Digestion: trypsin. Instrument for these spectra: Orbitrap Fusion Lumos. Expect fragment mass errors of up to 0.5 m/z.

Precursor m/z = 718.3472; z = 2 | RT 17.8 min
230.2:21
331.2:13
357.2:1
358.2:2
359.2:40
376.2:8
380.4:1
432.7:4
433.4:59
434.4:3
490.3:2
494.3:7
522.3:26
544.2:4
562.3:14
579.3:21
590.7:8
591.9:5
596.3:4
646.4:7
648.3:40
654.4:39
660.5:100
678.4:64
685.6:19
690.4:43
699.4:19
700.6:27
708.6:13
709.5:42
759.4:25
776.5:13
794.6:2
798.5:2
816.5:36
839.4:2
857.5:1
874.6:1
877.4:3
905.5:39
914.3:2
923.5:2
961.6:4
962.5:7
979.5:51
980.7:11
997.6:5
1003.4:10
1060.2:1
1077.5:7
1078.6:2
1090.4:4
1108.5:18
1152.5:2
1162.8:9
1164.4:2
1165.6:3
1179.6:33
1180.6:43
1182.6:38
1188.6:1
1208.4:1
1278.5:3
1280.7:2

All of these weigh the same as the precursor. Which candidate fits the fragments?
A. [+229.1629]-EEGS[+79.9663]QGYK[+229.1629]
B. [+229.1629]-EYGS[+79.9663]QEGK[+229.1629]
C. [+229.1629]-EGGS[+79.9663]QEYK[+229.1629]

B
Compare the matched b and y ions: 5 for A, 13 for B and 4 for C.

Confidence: 0.99
Marked peaks:
376.2,y(1)
433.4,y(2)
562.3,y(3)
690.4,y(4)
1077.5,y(7)
359.2,b(1)
522.3,b(2)
579.3,b(3)
1003.4,b(6)
759.4,y(5)-H3PO4
839.4,y(5)-H2O
816.5,y(6)-H3PO4
979.5,y(7)-H3PO4
490.3,y(7)-H3PO4(2+)
648.3,b(4)-H3PO4
776.5,b(5)-H3PO4
905.5,b(6)-H3PO4
962.5,b(7)-H3PO4
331.2,a(1)
494.3,a(2)
709.5,p-H2O(2+)
434.4,y(2)+i
1078.6,y(7)+i